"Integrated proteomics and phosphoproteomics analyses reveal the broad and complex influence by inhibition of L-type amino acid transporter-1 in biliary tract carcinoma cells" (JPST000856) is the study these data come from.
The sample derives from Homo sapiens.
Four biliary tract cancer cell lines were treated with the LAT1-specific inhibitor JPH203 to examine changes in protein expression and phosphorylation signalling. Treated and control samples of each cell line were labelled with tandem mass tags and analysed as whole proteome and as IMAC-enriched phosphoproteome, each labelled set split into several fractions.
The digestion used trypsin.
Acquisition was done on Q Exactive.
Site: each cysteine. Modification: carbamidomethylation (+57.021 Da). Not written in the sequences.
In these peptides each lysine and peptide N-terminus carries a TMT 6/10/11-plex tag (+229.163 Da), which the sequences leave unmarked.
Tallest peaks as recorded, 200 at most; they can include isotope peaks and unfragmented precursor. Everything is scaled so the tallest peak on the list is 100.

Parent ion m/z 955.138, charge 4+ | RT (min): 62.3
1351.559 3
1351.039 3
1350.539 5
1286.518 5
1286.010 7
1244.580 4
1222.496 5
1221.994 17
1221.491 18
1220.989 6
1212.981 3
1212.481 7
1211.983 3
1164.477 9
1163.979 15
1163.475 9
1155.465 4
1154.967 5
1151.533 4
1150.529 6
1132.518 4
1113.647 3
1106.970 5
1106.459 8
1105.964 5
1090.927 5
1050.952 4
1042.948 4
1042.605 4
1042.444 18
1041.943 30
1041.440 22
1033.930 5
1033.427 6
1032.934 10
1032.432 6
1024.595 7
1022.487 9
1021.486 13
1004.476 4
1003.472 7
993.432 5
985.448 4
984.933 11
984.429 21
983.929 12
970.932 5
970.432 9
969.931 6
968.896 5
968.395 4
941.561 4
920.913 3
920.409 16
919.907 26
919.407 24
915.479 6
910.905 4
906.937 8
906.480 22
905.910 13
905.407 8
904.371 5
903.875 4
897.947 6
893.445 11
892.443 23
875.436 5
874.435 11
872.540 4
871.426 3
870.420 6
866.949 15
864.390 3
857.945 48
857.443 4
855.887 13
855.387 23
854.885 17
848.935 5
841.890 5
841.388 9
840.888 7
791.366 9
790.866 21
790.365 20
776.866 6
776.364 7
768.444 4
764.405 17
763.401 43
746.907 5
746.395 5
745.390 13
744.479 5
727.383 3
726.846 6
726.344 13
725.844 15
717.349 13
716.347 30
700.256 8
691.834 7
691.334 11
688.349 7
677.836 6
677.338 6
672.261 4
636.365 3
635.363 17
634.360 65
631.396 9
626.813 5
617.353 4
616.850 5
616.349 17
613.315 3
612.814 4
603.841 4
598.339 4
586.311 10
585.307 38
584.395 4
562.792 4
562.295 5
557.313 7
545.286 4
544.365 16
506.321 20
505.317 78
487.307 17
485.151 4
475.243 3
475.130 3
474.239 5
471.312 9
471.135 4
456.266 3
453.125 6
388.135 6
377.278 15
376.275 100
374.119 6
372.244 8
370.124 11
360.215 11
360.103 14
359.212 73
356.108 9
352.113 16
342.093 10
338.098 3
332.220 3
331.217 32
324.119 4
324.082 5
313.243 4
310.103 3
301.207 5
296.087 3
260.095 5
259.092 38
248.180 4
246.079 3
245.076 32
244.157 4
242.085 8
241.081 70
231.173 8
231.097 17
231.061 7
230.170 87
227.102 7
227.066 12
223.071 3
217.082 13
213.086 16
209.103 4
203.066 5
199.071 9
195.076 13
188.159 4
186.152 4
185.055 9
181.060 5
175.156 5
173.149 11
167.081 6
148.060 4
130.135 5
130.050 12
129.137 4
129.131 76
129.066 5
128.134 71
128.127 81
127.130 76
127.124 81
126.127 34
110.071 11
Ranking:
#1 EPEMPGPREES(ph)EEEEDEDDEEEEEEEK (prob. 0.99)
Mods: phosphorylation on S11
Formula: C145[13C]8H232N33[15N]2O74PS
Calculated monoisotopic mass: 3816.5134 Da
Share of listed intensity explained: 75%
From protein: Protein DEK (DEK, P35659)
Location: 22-48
Order not shown by the fragments: P5-G6, P7-R8, S11-E13, E15-E20
Peak assignments: y1 (376.275); cleaved tag (230.170); tag reporter (127.124); tag reporter (128.127); y2 (505.317); tag reporter (129.131); tag reporter (127.130); b1 (359.212); tag reporter (128.134); int(EE-H2O) (241.081); y3 (634.360); y4 (763.401); b3 (585.307); int(EE) (259.092); tag reporter (126.127); a1 (331.217); int(ED) (245.076); b16-H3PO4++ isotope (1041.943); b4 (716.347); b14-H3PO4++ isotope (919.907); b14-H3PO4++ (919.407); b13-H3PO4++ isotope (855.387); y5 (892.443); b16-H3PO4++ (1041.440); b12-H3PO4++ isotope (790.866); b15-H3PO4++ isotope (984.429); b12-H3PO4++ (790.365); y2 isotope (506.321); b16-H3PO4++ 2nd isotope (1042.444); b13-H3PO4++ (854.885); y3 isotope (635.363); int(EE-CO) (231.097); y2-H2O (487.307); y3-H2O (616.349); y4 isotope (764.405); b14-H3PO4++ 2nd isotope (920.409); b11-H3PO4++ (725.844); y1 isotope (377.278); b18-H3PO4++ isotope (1163.979); int(DED) (360.103); b13-H3PO4++ 2nd isotope (855.887); y4-H2O (745.390); b4 isotope (717.349); y6 (1021.486); b11-H3PO4++ isotope (726.344); int(ED-CO) (217.082); b15-H3PO4++ (983.929); int(ED-H2O) (227.066); b10++ (691.334); y5 isotope (893.445); b1 isotope (360.215); int(EEE-H2O) (370.124); b15-H3PO4++ 2nd isotope (984.933); y5-H2O (874.435); b3 isotope (586.311); int(DED-H2O) (342.093); int(EED-H2O) (356.108); b18-H3PO4++ (1163.475); b18-H3PO4++ 2nd isotope (1164.477); b12-H3PO4++ 2nd isotope (791.366); y6 isotope (1022.487); b17-H3PO4++ isotope (1106.459); cleaved tag isotope (231.173); int(EE-H2O) isotope (242.085); int(PE) (227.102); a3 (557.313); b10++ isotope (691.834); y6-H2O (1003.472); a4 (688.349); int(DD) (231.061); int(EED) (374.119); y7 (1150.529); int(EEE) (388.135); b6 (870.420); b19-H3PO4++ (1220.989); b11-H3PO4++ 2nd isotope (726.846); b13++ isotope (904.371); y5-H2O isotope (875.436); int(EE) isotope (260.095); b8++ (562.295); tag reporter (130.135); b17-H3PO4++ (1105.964); b14++ isotope (968.896); b17-H3PO4++ 2nd isotope (1106.970); int(DD-CO) (203.066); b9++ (626.813); y4-H2O isotope (746.395); b8++ isotope (562.792); tag reporter (129.137); b14++ (968.395); y7 isotope (1151.533); b16-H3PO4++ 3rd isotope (1042.948); y2-H2O++ (244.157); b13++ (903.875); y3-H2O isotope (617.353); y7-H2O (1132.518); y6-H2O isotope (1004.476); int(ED) isotope (246.079); b6 isotope (871.426); a1 isotope (332.220); b14-H3PO4++ 3rd isotope (920.913); y3 2nd isotope (636.365); b2 (456.266); int(DEDD) (475.130)